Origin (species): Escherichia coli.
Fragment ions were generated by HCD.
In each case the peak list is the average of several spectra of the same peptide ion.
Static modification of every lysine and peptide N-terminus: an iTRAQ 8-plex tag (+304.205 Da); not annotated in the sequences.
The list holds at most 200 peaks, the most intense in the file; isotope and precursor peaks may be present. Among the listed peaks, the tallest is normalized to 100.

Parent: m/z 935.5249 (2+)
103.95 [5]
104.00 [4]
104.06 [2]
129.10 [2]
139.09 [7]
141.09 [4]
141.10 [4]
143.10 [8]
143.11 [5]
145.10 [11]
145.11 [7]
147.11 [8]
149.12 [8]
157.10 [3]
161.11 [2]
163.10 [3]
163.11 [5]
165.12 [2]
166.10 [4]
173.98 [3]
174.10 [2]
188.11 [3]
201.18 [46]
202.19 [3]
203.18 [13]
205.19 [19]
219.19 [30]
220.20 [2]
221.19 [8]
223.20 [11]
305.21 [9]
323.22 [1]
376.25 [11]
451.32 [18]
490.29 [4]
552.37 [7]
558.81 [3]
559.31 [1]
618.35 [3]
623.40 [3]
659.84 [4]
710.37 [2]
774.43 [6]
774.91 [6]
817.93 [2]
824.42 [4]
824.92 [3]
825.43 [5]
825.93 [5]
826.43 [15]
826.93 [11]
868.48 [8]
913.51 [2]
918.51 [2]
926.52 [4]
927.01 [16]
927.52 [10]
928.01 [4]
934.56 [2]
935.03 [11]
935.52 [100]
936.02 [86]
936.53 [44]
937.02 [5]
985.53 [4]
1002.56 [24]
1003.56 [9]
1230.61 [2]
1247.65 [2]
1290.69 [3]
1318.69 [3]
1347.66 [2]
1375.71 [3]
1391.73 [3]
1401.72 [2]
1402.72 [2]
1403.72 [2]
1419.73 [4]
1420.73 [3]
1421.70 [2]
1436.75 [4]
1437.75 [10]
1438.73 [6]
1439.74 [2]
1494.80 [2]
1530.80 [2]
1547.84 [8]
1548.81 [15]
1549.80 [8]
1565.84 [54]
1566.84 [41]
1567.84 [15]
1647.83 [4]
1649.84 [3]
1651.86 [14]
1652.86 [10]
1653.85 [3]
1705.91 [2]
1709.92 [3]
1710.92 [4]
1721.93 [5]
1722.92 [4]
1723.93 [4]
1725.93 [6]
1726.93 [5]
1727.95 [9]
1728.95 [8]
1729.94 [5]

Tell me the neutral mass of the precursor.
1869.035 Da, obtained as 2 × (m/z − 1.00728).

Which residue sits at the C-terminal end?
Lysine, symbol K.

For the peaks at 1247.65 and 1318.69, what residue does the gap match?
Difference 71.04, in line with alanine (A) (residue mass 71.04).

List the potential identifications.
1. ANQRLDNMATK | 0.99

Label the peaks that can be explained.
y1 +K (451.32); y2 +T (552.37); y3 +A (623.40); y5 +NM (868.48); y10 (1494.80); b1 +A (376.25); b2 +N (490.29); b3 +Q (618.35); b6 +RLD (1002.56); b7^2 +N (558.81); b8 +M (1247.65); b9 +A (1318.69); b9^2 (659.84); b10 +T (1419.73); b10^2 (710.37); b6-NH3 (985.53); b8-NH3 (1230.61); b10-H2O (1401.72); b10-NH3 (1402.72); a9 (1290.69); a10 (1391.73); parent-H2O^2 (926.52); parent-NH3^2 (927.01); parent^2 (935.52); whole tag (305.21); b7^2 M+1 (559.31); parent-NH3^2 M+1 (927.52); parent-NH3^2 M+2 (928.01); parent^2 M+1 (936.02); parent^2 M+2 (936.53); parent^2 M+3 (937.02); b6 M+1 (1003.56); b10-NH3 M+1 (1403.72); b10 M+1 (1420.73)

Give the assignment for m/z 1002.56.
m/z: 1002.56 | Ion: b6 | Description: the first 6 residues (ANQRLD), charge 1+

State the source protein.
Major outer membrane lipoprotein Lpp (lpp, P69776), residues 65 to 75.